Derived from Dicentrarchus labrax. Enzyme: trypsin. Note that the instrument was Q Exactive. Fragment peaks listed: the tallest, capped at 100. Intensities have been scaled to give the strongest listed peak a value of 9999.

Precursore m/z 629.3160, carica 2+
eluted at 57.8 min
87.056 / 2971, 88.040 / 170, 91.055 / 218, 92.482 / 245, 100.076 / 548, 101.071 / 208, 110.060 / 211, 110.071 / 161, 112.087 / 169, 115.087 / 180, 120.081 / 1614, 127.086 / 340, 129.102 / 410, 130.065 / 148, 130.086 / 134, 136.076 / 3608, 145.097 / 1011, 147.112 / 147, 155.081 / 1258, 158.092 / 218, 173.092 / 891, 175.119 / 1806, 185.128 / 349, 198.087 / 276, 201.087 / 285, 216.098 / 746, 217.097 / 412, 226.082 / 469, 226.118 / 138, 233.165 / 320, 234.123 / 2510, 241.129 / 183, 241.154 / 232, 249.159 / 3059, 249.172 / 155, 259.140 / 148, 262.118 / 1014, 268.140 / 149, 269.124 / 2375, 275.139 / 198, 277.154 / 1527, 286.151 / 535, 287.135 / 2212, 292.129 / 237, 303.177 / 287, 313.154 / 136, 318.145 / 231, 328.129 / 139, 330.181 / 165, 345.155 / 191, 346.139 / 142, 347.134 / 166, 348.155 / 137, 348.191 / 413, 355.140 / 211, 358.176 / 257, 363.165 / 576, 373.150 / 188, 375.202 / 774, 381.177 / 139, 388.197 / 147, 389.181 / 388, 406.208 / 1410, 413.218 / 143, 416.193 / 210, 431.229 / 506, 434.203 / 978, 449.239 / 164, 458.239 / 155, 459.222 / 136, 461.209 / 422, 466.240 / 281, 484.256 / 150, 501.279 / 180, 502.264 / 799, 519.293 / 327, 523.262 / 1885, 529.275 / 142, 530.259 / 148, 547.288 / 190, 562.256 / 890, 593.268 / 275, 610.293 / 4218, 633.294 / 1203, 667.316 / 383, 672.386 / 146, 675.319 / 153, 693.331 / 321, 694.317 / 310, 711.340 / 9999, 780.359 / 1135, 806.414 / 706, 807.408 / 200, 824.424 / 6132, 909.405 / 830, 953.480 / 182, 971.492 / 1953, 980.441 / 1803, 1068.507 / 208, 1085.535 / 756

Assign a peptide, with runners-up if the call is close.
ATNFLTSGYQR
Confidence: 99%

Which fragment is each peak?
y6 at 711.340, y7 at 824.424, y5 at 610.293, imm(Y) at 136.076, imm(N) at 87.056, NF-CO internal at 234.123, b3-H2O at 269.124, b3 at 287.135, y8 at 971.492, y4 at 523.262, y1 at 175.119, imm(F) at 120.081, a4 at 406.208, b2-H2O at 155.081, NF internal at 262.118, a2 at 145.097, b4 at 434.203, b2 at 173.092, NFL internal at 375.202, y9 at 1085.535, TN internal at 216.098, y7-H2O at 806.414, TNF internal at 363.165, y2-NH3 at 286.151, a5 at 519.293, y6-H2O at 693.331, y6-NH3 at 694.317, y2 at 303.177, y3 at 466.240, TN-H2O internal at 198.087, y5-NH3 at 593.268, YQ internal at 292.129, y1-NH3 at 158.092, b4-H2O at 416.193, imm(Q) at 101.071, y9-NH3 at 1068.507, TNF-H2O internal at 345.155, b5 at 547.288, y8-H2O at 953.480, imm(R-NH3) at 112.087, FLTS internal at 449.239, b5-NH3 at 530.259, a3 at 259.140, b5-H2O at 529.275

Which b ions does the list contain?
b2, b3, b4 and b5.

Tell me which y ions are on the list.
y1, y2, y3, y4, y5, y6, y7, y8 and y9.

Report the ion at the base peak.
Assignment for m/z 711.340: y6, i.e. the last 6 residues (TSGYQR), charge 1+.